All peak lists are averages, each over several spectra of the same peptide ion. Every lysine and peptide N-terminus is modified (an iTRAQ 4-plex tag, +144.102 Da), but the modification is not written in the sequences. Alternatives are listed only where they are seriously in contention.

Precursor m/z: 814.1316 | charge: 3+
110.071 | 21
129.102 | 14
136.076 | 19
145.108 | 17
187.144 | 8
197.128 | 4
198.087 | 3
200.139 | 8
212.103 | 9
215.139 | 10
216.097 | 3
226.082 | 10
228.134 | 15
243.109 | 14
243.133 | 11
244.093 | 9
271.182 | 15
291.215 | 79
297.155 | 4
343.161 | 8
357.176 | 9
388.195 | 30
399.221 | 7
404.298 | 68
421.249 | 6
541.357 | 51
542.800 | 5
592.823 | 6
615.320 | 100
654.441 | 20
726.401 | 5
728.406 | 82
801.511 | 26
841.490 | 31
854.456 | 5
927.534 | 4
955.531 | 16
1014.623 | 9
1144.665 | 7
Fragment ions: 291.215 is y1 +K; 404.298 is y2 +I; 541.357 is y3 +H; 271.182 is y3^2; 654.441 is y4 +L; 801.511 is y5 +F; 1014.623 is y7 +NV; 388.195 is b2 +NE; 615.320 is b4 +IN; 728.406 is b5 +I; 841.490 is b6 +I; 955.531 is b7 +N; 927.534 is a7; 187.144 is TL-CO internal; 197.128 is TL-H2O internal; 200.139 is IN-CO internal; 215.139 is TL internal; 216.097 is EN-CO internal; 226.082 is EN-H2O internal; 228.134 is IN internal; 243.109 is NQ internal; 243.133 is EI internal; 244.093 is EN internal; 343.161 is ENV internal; 357.176 is EIN internal; 110.071 is H immonium; 145.108 is intact tag
Candidate peptides: {"NEINIINQTLENVFLHIK": 0.99}
Modifications: only the fixed ones | Formula: C105[13C]6H182N28[15N]2O31 | Calculated mass: 2439.3729 Da | Explained intensity: 88% | Bond coverage: 11 of 17 | Stretches of unproven order: N1-E2, I3-N4, Q8-E11, N12-V13

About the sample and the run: Material from Plasmodium falciparum was analysed. Fragmentation | HCD.